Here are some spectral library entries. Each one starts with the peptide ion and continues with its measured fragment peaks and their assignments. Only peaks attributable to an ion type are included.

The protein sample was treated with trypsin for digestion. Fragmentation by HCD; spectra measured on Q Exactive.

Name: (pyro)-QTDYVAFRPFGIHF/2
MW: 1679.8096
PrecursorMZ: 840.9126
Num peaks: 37
120.081 10 imm F
136.076 54 imm Y
195.076 2 b(2)-H2O
251.150 3 internal-IH
285.134 16 y(2)-H2O
303.145 100 y(2)
308.171 2 internal-GIH
328.113 6 b(3)
416.230 4 y(3)
463.182 35 a(4)
473.249 7 y(4)
491.177 36 b(4)
546.294 7 y(9)(2+)
552.294 3 internal-PFGIH
562.249 8 a(5)
590.244 23 b(5)
595.826 8 y(10)(2+)
661.281 10 b(6)
677.357 13 y(11)(2+)
717.370 16 y(6)
749.367 3 b(13)-H2O(2+)
758.371 22 b(13)(2+)
831.904 9 p-H2O(2+)
832.404 10 p-NH3(2+)
856.445 3 y(7)-NH3
873.471 14 y(7)
964.449 17 b(8)
1003.515 2 y(8)-NH3
1020.539 20 y(8)
1074.553 5 y(9)-NH3
1091.577 44 y(9)
1180.581 2 a(10)
1190.645 10 y(10)
1208.566 6 b(10)
1265.596 18 b(11)
1350.683 39 a(12)
1378.678 86 b(12)
Chance of being right: 99%

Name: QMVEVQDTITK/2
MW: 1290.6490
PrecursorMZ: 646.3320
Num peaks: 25
101.071 97 a(1)
102.055 21 imm E
129.102 69 y(1)-H2O
130.086 21 y(1)-NH3
147.113 34 y(1)
232.111 19 a(2)
242.095 20 b(2)-H2O
243.080 7 b(2)-NH3
248.160 27 y(2)
260.106 20 b(2)
341.163 8 b(3)-H2O
342.147 23 b(3)-NH3
359.172 11 b(3)
462.293 12 y(4)
471.190 19 b(4)-NH3
577.320 14 y(5)
637.326 100 p-H2O(2+)
688.352 10 y(6)-NH3
705.378 38 y(6)
804.445 45 y(7)
812.362 8 b(7)-H2O
913.408 8 b(8)-H2O
915.481 11 y(8)-H2O
933.488 46 y(8)
1032.564 38 y(9)
Chance of being right: 99%

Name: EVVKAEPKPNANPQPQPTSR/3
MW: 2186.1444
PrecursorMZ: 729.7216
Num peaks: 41
175.119 13 y(1)
201.123 21 a(2)
211.107 7 b(2)-H2O
212.103 5 internal-PN
226.118 32 internal-PQ
226.154 11 internal-PK
228.171 14 internal-VK
229.117 24 b(2)
328.186 9 b(3)
343.184 5 y(6)(2+)
397.179 4 internal-PNAN
455.739 28 y(8)(2+)
460.253 15 y(4)
527.317 13 b(5)
588.298 4 y(5)
605.309 4 y(11)(2+)
620.658 5 y(17)(3+)
622.334 13 internal-PKPNAN
630.834 5 b(12)-NH3(2+)
638.348 11 b(6)-H2O
653.829 9 y(12)(2+)
656.359 19 b(6)
685.363 100 y(6)
723.718 10 p-H2O(3+)
724.052 28 p-NH3(3+)
751.896 10 b(14)(2+)
766.399 17 y(14)(2+)
766.905 23 y(14)(2+) M+1
813.413 4 y(7)
822.414 9 y(15)-NH3(2+)
830.925 3 y(15)(2+)
866.442 22 y(16)(2+)
866.943 27 y(16)(2+) M+1
881.508 4 b(8)
910.472 69 y(8)
930.485 17 y(17)(2+)
980.026 9 y(18)(2+)
1024.510 10 y(9)
1260.666 8 b(12)-NH3
1277.676 10 b(12)
1306.657 4 y(12)
Chance of being right: 99%

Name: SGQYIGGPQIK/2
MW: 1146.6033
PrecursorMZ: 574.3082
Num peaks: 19
84.045 26 imm Q-NH3
84.081 31 imm K-NH3
86.097 100 imm L/I
101.071 88 imm Q
117.066 11 a(2)
129.102 32 y(1)-H2O
130.086 14 y(1)-NH3
136.076 41 imm Y
145.060 29 b(2)
147.113 24 y(1)
245.125 12 a(3)
273.119 49 b(3)
436.177 22 b(4)
485.310 10 y(4)
542.335 17 y(5)
599.350 91 y(6)
712.435 52 y(7)
875.498 51 y(8)
983.495 5 b(10)-H2O
Chance of being right: 99%

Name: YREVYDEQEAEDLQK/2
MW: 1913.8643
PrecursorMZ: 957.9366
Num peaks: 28
136.075 25 imm Y
147.113 48 y(1)
242.149 18 internal-LQ
257.160 31 y(2)-H2O
258.144 43 y(2)-NH3
275.171 50 y(2)
316.112 9 internal-AED
320.170 10 b(2)
388.254 68 y(3)
503.281 35 y(4)
548.279 12 b(4)
632.326 10 y(5)
703.356 42 y(6)
711.344 33 b(5)
764.312 34 b(12)(2+)
826.372 74 b(6)
948.925 49 p-H2O(2+)
955.412 24 b(7)
1071.491 8 y(9)-H2O
1083.477 22 b(8)
1089.503 49 y(9)
1212.515 33 b(9)
1283.550 30 b(10)
1367.601 8 y(11)
1412.589 39 b(11)
1527.617 100 b(12)
1640.713 56 b(13)
1768.765 33 b(14)
Chance of being right: 99%